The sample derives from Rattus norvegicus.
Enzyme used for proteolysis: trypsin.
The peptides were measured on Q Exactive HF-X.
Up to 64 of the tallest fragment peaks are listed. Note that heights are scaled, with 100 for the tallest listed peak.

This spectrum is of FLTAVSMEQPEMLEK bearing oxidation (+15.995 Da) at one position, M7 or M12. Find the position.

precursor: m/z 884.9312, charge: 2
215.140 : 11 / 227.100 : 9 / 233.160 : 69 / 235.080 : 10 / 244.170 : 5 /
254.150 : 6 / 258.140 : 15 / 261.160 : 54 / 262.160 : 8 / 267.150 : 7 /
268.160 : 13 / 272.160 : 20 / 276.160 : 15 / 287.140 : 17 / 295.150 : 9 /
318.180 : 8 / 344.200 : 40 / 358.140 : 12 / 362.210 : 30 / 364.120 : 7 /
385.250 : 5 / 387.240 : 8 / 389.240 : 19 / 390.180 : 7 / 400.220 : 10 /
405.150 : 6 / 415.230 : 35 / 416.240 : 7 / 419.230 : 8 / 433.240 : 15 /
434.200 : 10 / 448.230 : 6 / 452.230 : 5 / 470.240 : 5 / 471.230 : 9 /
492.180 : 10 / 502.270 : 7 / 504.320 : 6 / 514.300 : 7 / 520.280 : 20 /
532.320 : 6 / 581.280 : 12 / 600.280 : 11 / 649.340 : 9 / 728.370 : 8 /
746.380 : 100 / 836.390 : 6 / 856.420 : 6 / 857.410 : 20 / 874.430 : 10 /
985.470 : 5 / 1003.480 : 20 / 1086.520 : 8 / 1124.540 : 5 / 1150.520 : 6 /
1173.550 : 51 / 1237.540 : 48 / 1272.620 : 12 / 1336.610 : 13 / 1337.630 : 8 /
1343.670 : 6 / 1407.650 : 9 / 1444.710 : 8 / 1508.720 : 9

Result: site M7, FLTAVSM[Oxidation]EQPEMLEK. Agreement with y4 at 520.280, y6 at 746.380 and y8 at 1003.480 is found for M7 but not for M12.

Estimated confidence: 99%
Identified fragments:
- 276.160: y2
- 389.240: y3
- 520.280: y4
- 746.380: y6
- 874.430: y7
- 1003.480: y8
- 1150.520: y9
- 1237.540: y10
- 1336.610: y11
- 1407.650: y12
- 1508.720: y13
- 261.160: b2
- 362.210: b3
- 433.240: b4
- 532.320: b5
- 258.140: y2-18
- 502.270: y4-18
- 728.370: y6-18
- 856.420: y7-18
- 857.410: y7-17
- 985.470: y8-18
- 1086.520: y9-64
- 1173.550: y10-64
- 1272.620: y11-64
- 1444.710: y13-64
- 344.200: b3-18
- 415.230: b4-18
- 514.300: b5-18
- 504.320: a5
- 215.140: int LT
- 254.150: int TAV-18
- 272.160: int TAV
- 364.120: int SM[Oxidation]E
- 471.230: int PEML
- 492.180: int SM[Oxidation]EQ